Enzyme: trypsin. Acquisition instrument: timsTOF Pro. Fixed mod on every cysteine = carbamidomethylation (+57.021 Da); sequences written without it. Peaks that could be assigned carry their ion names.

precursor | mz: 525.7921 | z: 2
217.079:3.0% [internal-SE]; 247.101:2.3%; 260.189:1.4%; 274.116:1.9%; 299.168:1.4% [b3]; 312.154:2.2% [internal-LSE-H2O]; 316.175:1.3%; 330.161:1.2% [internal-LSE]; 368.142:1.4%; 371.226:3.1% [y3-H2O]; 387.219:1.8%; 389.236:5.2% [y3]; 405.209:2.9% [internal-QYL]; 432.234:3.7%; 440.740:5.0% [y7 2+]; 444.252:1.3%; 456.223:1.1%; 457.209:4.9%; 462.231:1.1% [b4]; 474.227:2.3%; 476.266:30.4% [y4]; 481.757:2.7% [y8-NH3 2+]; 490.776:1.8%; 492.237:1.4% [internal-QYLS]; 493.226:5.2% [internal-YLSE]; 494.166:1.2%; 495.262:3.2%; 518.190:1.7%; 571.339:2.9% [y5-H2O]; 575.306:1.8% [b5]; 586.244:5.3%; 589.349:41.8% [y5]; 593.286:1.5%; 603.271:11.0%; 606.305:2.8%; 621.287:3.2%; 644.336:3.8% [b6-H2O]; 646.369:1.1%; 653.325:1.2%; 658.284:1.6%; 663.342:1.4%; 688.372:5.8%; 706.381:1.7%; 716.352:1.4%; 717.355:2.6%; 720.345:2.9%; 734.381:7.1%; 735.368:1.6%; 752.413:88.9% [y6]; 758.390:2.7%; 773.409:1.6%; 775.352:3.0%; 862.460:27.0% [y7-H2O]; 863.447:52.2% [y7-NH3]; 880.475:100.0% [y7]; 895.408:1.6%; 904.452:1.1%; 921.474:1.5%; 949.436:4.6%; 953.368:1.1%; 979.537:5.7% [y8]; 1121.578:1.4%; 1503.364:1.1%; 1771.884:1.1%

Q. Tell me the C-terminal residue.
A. Residue: lysine (K).

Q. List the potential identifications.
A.
1. AVQYLSEIK (99%)